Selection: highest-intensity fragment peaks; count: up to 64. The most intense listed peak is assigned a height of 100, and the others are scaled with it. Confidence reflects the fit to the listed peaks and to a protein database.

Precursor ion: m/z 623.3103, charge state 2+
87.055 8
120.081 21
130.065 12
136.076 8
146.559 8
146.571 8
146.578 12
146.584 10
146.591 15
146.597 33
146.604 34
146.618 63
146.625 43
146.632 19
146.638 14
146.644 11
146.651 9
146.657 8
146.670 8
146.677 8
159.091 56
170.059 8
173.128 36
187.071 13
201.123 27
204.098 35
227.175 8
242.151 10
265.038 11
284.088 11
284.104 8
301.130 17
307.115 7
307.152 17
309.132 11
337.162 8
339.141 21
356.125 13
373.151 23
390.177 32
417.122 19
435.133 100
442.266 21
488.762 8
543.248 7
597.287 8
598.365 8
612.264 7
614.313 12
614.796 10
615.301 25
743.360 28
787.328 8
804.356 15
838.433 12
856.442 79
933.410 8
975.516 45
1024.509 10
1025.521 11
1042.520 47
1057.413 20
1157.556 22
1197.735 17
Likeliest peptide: SLLQGDEIWNA
Assignment confidence: 99%
Monoisotopic mass: 1244.6037 Da; Protein: Fasciculation and elongation protein zeta-2 (FEZ2, Q9UHY8); Species: Homo sapiens; Order not fixed by the main ion series: S1-L2, L3-Q4, G5-D6, N10-A11
Identified fragments: [(856.442, "b8+"), (159.091, "Imm-W"), (1042.520, "b9+"), (173.128, "a2+"), (204.098, "y2+"), (390.177, "y3+"), (743.360, "b7+"), (201.123, "b2+"), (373.151, "y3-NH3+"), (442.266, "b4+"), (804.356, "y7+"), (187.071, "y2-NH3+"), (838.433, "b8-H2O+"), (614.313, "b6+"), (1025.521, "b9-H2O+ 13C"), (614.796, "precursor-NH3++"), (1024.509, "b9-H2O+"), (87.055, "Imm-N"), (597.287, "b6-NH3+"), (787.328, "y7-NH3+")]

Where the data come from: Source organism: Homo sapiens. Experimental condition: run type: fraction series; strain: SK-N-MC expressing HLA-A*02:01; material: cells; health: Ewing sarcoma; treatment: untreated; extract: HLA class I peptides (bb7.2 immunoprecipitation); fraction: 7. Note that the peptides were measured with no protease digestion. Tandem mass spectra were obtained on Orbitrap Fusion.